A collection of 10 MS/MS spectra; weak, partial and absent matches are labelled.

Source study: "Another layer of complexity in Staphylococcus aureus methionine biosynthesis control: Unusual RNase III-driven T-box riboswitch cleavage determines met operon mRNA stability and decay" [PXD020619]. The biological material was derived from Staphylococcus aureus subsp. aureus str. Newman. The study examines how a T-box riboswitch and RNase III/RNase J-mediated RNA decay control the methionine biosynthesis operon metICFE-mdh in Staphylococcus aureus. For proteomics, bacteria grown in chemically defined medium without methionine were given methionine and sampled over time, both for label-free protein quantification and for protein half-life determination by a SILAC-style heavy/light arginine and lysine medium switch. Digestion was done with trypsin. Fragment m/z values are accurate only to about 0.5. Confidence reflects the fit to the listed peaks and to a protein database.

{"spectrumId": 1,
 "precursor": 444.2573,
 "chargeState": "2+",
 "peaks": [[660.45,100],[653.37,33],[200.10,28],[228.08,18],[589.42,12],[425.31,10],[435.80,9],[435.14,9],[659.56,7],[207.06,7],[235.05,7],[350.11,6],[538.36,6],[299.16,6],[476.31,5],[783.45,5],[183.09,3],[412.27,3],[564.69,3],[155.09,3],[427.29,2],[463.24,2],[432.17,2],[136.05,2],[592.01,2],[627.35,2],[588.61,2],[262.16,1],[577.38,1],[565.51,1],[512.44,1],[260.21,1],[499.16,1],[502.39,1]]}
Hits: {"NIALSYAK[+8.0142]": "99%"}
Chemical formula: C34[13C]6H66N8[15N]2O12; Explained intensity: 61%; From protein: Ketol-acid reductoisomerase (NADP(+)) (ilvC, A6QIQ2); Precursor neutral mass: 886.500 Da; Order not fixed by the main ion series: N1-I2, S5-A7
Fragment matches: 155.09 y1 +K[+8.0142]; 476.31 y4 +SYA; 589.42 y5 +L; 660.45 y6 +A; 228.08 b2 +NI; 299.16 b3 +A; 412.27 b4 +L; 200.10 a2; 435.14 prec-H2O^2; 136.05 imm Y

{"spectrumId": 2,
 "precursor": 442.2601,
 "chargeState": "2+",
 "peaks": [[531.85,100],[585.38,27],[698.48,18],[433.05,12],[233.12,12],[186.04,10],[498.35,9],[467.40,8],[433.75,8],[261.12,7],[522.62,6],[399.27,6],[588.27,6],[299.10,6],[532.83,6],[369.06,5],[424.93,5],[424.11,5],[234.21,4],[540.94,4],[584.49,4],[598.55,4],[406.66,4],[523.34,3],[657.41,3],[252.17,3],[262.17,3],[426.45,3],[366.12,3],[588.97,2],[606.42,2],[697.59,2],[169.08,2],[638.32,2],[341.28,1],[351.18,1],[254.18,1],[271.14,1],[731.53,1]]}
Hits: {"ANISVFPK[+8.0142]": "99%"}
Chemical formula: C35[13C]6H66N8[15N]2O11; Explained intensity: 33%; From protein: Pyruvate kinase (pyk, Q99TG5); Precursor neutral mass: 882.506 Da; Order not fixed by the main ion series: A1-N2, P7-K8
Fragment matches: 252.17 y2 +PK[+8.0142]; 399.27 y3 +F; 498.35 y4 +V; 585.38 y5 +S; 698.48 y6 +I; 186.04 b2 +AN; 299.10 b3 +I; 169.08 b2-NH3; 467.40 b5-H2O; 433.05 prec-H2O^2

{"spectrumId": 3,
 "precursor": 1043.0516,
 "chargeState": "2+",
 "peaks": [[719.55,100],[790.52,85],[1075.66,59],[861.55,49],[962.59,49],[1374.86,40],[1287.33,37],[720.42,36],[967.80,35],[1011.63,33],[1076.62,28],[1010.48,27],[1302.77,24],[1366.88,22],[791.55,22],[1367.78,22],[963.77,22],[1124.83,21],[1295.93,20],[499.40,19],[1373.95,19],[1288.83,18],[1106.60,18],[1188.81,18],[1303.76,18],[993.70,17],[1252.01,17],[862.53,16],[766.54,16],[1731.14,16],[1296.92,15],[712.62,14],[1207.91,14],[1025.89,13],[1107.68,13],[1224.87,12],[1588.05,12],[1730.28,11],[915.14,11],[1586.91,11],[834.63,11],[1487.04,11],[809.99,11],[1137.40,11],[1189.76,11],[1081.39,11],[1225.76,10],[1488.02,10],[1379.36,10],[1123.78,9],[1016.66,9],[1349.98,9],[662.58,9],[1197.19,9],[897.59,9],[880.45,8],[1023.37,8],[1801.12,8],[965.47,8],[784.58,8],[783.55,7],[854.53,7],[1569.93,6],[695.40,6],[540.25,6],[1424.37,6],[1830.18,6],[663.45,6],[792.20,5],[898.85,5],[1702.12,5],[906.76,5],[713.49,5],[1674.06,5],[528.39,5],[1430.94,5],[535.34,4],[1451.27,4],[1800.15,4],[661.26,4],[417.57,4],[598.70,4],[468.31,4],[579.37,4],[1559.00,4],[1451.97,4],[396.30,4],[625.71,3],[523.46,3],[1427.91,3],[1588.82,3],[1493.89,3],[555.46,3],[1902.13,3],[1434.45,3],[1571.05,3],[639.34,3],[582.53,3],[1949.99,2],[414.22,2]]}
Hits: {"NAAVGDALANILTAAGYNVTR[+10.0083]": "99%"}
Chemical formula: C83[13C]6H147N23[15N]4O30; Explained intensity: 60%; From protein: Arginine--tRNA ligase (argS, A6QER9); Precursor neutral mass: 2084.089 Da; Order not fixed by the main ion series: N1-A3, V4-D6, N18-V19, T20-R21
Fragment matches: 499.40 y4; 662.58 y5 +Y; 719.55 y6 +G; 790.52 y7 +A; 861.55 y8 +A; 962.59 y9 +T; 1075.66 y10 +L; 1188.81 y11 +I; 1302.77 y12 +N; 1373.95 y13 +A; 1487.04 y14 +L; 915.14 y18^2; 528.39 b6; 783.55 b9 +ALA; 897.59 b10 +N; 1123.78 b12 +IL; 1224.87 b13 +T; 1295.93 b14 +A; 1366.88 b15 +A; 1586.91 b17 +GY; 1800.15 b19 +NV; 396.30 b5-NH3; 695.40 b8-NH3; 766.54 b9-NH3; 880.45 b10-NH3; 1106.60 b12-NH3; 1569.93 b17-NH3; 1559.00 a17; 720.42 y6+i; 791.55 y7+i; 862.53 y8+i; 963.77 y9+i; 1076.62 y10+i; 1107.68 b12-NH3+i; 1189.76 y11+i; 1225.76 b13+i; 1296.92 b14+i; 1303.76 y12+i; 1367.78 b15+i; 1488.02 y14+i; 1571.05 b17-NH3+i; 1588.05 b17+i

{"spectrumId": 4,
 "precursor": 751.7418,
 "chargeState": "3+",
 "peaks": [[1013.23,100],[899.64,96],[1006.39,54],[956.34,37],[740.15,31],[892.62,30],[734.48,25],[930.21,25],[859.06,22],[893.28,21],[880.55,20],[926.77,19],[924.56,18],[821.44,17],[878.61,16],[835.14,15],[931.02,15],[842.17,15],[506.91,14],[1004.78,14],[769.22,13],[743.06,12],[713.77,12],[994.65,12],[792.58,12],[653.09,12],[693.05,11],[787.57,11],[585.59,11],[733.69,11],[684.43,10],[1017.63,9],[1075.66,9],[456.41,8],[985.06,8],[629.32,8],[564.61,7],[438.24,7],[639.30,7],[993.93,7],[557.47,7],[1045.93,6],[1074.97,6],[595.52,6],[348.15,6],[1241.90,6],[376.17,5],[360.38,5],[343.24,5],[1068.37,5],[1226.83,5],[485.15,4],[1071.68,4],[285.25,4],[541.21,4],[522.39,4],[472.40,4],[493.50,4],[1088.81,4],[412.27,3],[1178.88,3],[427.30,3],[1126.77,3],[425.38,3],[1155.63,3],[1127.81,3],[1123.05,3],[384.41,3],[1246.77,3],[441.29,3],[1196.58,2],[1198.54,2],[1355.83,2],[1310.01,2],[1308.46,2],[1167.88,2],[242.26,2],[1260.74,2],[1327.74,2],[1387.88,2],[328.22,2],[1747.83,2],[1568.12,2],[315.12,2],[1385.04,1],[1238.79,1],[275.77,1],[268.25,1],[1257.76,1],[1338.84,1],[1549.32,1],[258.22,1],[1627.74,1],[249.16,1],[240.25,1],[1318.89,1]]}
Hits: {"FTEPIVQALQSLGVNAELTGR[+10.0083]": "90%"}
Chemical formula: C93[13C]6H163N23[15N]4O32; Explained intensity: 32%; From protein: Lipoate--protein ligase 1 (SAV1028, A0A0H3JR16); Precursor neutral mass: 2252.204 Da; Order not fixed by the main ion series: F1-T2, E3-A8, L9-Q10, S11-L12, V14-A16, G20-R21
Fragment matches: 343.24 y3 +TGR[+10.0083]; 456.41 y4 +L; 585.59 y5 +E; 926.77 y9; 1126.77 y11 +SL; 684.43 y13^2 +LQ; 249.16 b2 +FT; 1327.74 b12; 693.05 b13^2 +G; 835.14 b16^2 +VNA; 899.64 b17^2 +E; 956.34 b18^2 +L; 1006.39 b19^2 +T; 438.24 y4-H2O; 639.30 y6-NH3; 1196.58 b11-H2O; 733.69 b14-H2O^2; 787.57 a7

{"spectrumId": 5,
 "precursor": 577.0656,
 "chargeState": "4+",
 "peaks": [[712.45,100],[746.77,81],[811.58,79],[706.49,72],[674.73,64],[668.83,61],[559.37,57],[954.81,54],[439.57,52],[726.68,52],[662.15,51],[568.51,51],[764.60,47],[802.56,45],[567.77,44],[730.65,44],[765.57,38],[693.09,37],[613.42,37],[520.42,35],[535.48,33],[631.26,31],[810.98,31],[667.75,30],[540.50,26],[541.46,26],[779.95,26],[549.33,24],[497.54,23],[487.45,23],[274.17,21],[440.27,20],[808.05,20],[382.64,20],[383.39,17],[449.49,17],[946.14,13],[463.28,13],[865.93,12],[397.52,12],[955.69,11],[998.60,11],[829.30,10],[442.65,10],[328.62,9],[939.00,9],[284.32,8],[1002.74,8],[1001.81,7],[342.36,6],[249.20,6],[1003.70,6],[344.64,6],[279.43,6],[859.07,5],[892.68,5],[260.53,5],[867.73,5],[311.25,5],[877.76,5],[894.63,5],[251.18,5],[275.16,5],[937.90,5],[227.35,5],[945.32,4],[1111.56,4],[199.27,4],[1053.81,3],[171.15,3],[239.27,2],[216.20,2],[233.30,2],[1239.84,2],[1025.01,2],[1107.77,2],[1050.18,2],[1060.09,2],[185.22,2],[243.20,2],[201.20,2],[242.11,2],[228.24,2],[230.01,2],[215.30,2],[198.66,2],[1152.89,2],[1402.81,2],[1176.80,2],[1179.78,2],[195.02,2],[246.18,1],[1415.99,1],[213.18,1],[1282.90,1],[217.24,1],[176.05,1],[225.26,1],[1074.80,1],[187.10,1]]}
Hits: {"GLLLSSIESNDPVLYFEHK[+8.0142]K[+8.0142]": "35%"}
Precursor neutral mass: 2304.233 Da
Fragment matches: 279.43 y4^2; 540.50 y8^2; 746.77 y12^2; 811.58 y13^2 +E; 954.81 y16^2 +SSI; 674.73 y17^3 +L; 712.45 y18^3 +L; 171.15 b2 +GL; 284.32 b3 +L; 397.52 b4 +L; 274.17 y2-NH3; 859.07 y14-H2O^2; 946.14 y16-H2O^2; 1111.56 b11-H2O; 865.93 b16-H2O^2

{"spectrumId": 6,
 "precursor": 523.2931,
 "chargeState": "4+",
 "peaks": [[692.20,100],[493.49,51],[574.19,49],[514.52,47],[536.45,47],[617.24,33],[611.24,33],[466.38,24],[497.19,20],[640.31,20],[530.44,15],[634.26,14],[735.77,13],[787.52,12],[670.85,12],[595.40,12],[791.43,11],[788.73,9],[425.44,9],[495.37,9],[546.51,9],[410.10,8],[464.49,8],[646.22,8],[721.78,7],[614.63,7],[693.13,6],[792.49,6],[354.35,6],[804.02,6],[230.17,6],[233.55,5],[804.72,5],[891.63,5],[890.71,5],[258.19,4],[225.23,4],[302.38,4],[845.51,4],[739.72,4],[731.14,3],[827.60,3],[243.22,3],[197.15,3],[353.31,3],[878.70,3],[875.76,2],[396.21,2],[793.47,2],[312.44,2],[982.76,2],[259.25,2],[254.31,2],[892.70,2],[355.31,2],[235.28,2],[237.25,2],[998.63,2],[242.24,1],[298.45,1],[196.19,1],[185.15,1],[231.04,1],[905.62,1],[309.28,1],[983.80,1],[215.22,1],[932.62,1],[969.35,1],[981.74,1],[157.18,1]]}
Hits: {"QLELESYK[+8.0142]IEFVHPLTK[+8.0142]": "99%"}
Chemical formula: C85[13C]12H152N18[15N]4O28; Explained intensity: 41%; From protein: RNA pseudouridylate synthase (NWMN_1742, A0A0H3K905); Precursor neutral mass: 2089.143 Da; Order not fixed by the main ion series: Q1-L2, I9-E10, F11-V12, P14-T16
Fragment matches: 466.38 y4; 302.38 y5^2 +H; 425.44 y7^2 +FV; 546.51 y9^2 +IE; 614.63 y10^2 +K[+8.0142]; 410.10 y10^3; 464.49 y11^3 +Y; 739.72 y12^2 +S; 493.49 y12^3; 536.45 y13^3 +E; 574.19 y14^3 +L; 617.24 y15^3 +E; 646.22 b16^3; 353.31 b3-H2O; 595.40 b5-H2O; 845.51 b7-H2O; 735.77 b12-H2O^2 or b12-NH3^2

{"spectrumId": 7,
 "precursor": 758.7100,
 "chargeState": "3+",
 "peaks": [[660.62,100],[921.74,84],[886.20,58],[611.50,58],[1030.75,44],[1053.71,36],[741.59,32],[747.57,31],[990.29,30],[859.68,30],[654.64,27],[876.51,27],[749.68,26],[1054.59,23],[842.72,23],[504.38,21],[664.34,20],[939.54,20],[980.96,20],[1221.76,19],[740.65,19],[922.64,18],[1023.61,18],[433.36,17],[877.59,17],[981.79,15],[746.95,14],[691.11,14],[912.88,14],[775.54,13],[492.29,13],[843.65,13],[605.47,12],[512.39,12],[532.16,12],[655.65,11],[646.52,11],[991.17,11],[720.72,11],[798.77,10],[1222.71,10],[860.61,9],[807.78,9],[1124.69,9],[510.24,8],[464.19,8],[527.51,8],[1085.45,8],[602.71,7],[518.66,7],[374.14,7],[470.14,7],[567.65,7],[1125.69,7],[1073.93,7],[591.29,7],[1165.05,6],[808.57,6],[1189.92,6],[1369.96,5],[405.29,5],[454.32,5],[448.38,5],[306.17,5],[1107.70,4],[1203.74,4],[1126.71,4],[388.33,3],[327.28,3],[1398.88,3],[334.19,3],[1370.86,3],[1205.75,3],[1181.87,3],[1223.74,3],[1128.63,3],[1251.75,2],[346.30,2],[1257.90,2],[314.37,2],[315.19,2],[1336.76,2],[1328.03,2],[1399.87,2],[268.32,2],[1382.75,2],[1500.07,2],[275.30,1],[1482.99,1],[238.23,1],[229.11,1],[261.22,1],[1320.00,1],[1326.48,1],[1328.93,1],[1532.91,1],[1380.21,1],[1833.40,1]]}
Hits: {"[+26.0157]-IGVHASSFNNPTFTEEQNKK": "90%"}
Explained intensity: 60%; Precursor neutral mass: 2273.108 Da; Order not fixed by the main ion series: I1-V3, F8-N9, E16-N18
Fragment matches: 275.30 y2 +KK; 646.52 y5 +EQN; 775.54 y6 +E; 388.33 y6^2; 876.51 y7 +T; 1023.61 y8 +F; 512.39 y8^2; 1124.69 y9 +T; 1221.76 y10 +P; 611.50 y10^2; 798.77 y13^2 +FNN; 842.72 y14^2 +S; 886.20 y15^2 +S; 921.74 y16^2 +A; 990.29 y17^2 +H; 660.62 y17^3; 433.36 b4; 504.38 b5 +A; 939.54 b9; 1053.71 b10 +N; 527.51 b10^2; 1251.75 b12 +PT; 1398.88 b13 +F; 1107.70 y9-NH3; 1203.74 y10-H2O; 1030.75 y18-H2O^2; 691.11 b13-H2O^2; 741.59 b14-H2O^2; 268.32 a3; 877.59 y7+i; 1054.59 b10+i; 1125.69 y9+i; 1222.71 y10+i; 1399.87 b13+i

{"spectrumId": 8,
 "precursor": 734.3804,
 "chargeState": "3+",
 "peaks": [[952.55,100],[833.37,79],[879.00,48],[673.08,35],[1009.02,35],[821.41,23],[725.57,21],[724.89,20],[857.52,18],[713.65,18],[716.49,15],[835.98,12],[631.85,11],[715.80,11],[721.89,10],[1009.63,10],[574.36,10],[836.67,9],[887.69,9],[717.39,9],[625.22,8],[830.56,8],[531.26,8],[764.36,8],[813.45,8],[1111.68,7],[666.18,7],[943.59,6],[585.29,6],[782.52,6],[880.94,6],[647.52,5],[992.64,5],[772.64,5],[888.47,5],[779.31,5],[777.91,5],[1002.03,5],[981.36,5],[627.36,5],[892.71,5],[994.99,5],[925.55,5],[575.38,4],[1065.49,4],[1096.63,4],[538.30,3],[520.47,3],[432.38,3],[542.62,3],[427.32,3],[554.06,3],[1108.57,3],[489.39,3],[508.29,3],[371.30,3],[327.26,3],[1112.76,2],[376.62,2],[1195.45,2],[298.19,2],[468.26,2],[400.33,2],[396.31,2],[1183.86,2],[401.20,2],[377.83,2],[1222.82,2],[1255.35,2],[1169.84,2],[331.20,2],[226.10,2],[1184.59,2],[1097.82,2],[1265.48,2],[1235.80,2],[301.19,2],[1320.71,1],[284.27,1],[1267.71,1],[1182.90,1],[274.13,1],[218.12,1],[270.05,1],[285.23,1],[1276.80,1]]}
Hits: {"VVEVNIQALNEGYQLMQSR[+10.0083]": "90%", "ALIFDSEYDPYRGVISSIR": "5%"}
The evidence is split between these peptides.
Chemical formula: C88[13C]6H155N23[15N]4O31S; Explained intensity: 22%; From protein: Pyruvate flavodoxin ferredoxin oxidoreductase, alpha subunit (porA, A0A0H3K8F3); Precursor neutral mass: 2200.119 Da; Order not fixed by the main ion series: E3-V4, N5-Q7, A8-E11, Q14-L15, Q17-S18
Fragment matches under the best match: 400.33 y3 +QSR[+10.0083]; 531.26 y4 +M; 468.26 y7^2 +YQL; 992.64 y8 +G; 887.69 y15^2; 1002.03 y17^2 +EV; 427.32 b4; 782.52 b7 +NIQ; 715.80 b13^2; 835.98 b15^2 +QL; 1009.02 b18^2 +MQS; 627.36 y5-NH3; 879.00 y15-H2O^2; 764.36 b7-H2O

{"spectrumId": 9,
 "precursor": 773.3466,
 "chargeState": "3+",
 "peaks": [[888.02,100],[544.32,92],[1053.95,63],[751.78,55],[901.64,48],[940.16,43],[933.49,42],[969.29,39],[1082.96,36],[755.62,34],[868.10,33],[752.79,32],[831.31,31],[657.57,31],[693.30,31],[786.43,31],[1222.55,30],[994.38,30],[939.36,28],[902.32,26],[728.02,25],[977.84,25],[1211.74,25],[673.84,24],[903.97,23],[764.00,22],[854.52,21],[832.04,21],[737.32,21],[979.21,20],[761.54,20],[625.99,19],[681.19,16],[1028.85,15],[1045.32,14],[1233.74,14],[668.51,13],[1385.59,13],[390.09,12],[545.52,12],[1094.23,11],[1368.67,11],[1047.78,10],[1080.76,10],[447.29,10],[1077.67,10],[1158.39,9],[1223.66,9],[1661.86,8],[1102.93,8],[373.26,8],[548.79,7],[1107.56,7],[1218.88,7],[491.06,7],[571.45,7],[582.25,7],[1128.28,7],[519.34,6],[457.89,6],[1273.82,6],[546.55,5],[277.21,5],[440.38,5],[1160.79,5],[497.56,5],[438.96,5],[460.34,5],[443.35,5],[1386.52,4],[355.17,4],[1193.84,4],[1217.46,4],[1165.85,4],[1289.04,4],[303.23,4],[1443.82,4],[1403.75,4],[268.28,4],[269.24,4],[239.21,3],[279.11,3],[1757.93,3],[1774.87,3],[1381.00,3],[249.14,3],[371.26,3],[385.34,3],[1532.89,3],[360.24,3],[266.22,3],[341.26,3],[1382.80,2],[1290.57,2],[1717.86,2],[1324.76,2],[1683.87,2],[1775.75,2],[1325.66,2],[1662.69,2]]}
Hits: {"IMQESC[+57.0215]NMLDYFEIPYEK[+8.0142]": "99%"}
Chemical formula: C96[13C]6H152N20[15N]2O33S3; Explained intensity: 37%; From protein: N5-carboxyaminoimidazole ribonucleotide mutase (purE, A0A0H3K7Y1); Precursor neutral mass: 2317.018 Da; Order not fixed by the main ion series: M2-Q3, E4-M8, Y16-E17
Fragment matches: 447.29 y3 +YEK[+8.0142]; 544.32 y4 +P; 657.57 y5 +I; 786.43 y6 +E; 933.49 y7 +F; 548.79 y8^2 +Y; 1211.74 y9 +D; 1324.76 y10 +L; 1102.93 y17^2; 373.26 b3 +IMQ; 994.38 b8; 1107.56 b9 +L; 1222.55 b10 +D; 1385.59 b11 +Y; 693.30 b11^2; 831.31 b13^2 +FE; 1774.87 b14 +I; 888.02 b14^2; 1082.96 b17^2 +PYE; 266.22 y2-H2O; 1094.23 y17-H2O^2; 355.17 b3-H2O; 1223.66 b10+i; 1325.66 y10+i; 1386.52 b11+i; 1775.75 b14+i

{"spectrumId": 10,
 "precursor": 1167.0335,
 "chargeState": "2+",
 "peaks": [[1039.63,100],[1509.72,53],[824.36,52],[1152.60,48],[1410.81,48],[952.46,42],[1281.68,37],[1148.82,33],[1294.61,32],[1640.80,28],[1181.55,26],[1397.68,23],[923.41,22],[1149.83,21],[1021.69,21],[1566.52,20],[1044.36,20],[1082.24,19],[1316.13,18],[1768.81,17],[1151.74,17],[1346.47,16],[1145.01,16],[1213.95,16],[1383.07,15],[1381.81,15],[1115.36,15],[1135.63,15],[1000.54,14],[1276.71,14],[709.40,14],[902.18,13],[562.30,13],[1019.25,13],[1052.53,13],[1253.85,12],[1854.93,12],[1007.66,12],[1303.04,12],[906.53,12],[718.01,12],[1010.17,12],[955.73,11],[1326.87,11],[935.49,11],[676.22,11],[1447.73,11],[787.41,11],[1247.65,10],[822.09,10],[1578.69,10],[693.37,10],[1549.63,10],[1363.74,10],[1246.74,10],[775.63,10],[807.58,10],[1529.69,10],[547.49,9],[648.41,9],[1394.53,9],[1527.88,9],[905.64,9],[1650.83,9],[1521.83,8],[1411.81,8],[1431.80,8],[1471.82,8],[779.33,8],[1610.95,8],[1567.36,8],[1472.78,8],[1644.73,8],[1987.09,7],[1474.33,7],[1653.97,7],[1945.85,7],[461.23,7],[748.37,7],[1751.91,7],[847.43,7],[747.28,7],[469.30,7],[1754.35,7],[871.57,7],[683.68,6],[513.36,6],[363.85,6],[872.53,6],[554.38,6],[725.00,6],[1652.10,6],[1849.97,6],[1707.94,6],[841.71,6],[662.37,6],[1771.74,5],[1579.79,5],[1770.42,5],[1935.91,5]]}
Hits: {"[+57.0215]-GYSAEQMVEELSQDFTNISK": "40%", "GYSAE[+57.0215]QMVEELSQDFTNISK": "15%"}
Too few site-determining ions to place the modification firmly.
Precursor neutral mass: 2332.052 Da
Fragment matches under the best match: 461.23 y4; 562.30 y5 +T; 709.40 y6 +F; 952.46 y8 +QD; 1039.63 y9 +S; 1152.60 y10 +L; 1281.68 y11 +E; 1410.81 y12 +E; 1640.80 y14 +MV; 1768.81 y15 +Q; 693.37 b6; 923.41 b8 +MV; 1052.53 b9 +E; 1181.55 b10 +E; 1294.61 b11 +L; 1771.74 b15; 935.49 y8-NH3; 1135.63 y10-NH3; 1751.91 y15-NH3; 676.22 b6-NH3; 906.53 b8-NH3; 824.36 b7 or y7; 1509.72 y13 or b13; 1411.81 y12+i